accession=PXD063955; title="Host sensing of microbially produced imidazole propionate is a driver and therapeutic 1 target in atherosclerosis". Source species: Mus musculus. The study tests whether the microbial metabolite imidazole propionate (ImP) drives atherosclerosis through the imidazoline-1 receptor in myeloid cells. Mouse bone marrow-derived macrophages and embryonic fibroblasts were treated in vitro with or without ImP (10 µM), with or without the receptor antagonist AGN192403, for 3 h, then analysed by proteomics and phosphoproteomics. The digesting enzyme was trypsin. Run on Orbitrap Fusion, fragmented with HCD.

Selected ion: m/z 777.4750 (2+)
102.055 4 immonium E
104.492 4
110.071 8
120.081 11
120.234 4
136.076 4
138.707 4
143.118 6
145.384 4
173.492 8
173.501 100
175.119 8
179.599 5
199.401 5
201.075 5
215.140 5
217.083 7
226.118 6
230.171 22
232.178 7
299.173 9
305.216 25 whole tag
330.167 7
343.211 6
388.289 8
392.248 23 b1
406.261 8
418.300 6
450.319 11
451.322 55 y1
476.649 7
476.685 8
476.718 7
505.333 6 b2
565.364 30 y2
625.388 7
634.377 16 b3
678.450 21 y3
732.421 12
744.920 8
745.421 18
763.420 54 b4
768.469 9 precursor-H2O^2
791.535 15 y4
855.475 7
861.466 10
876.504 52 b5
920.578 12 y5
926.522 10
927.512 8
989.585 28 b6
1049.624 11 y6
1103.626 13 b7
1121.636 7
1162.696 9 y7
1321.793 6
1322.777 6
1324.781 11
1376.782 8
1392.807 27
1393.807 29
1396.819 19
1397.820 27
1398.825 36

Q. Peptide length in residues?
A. A total of 8 residues.

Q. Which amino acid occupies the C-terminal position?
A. Lysine (K).

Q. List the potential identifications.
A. (+304.21)-SLEELLNK(+304.21) (confidence 99%)

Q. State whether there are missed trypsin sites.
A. Zero missed sites.

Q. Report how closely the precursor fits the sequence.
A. The deviation from the calculated m/z of 777.4734 is +2.1 ppm.

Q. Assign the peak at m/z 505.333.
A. m/z 505.333 is due to b2, that is, the first 2 residues (SL), charge 1+.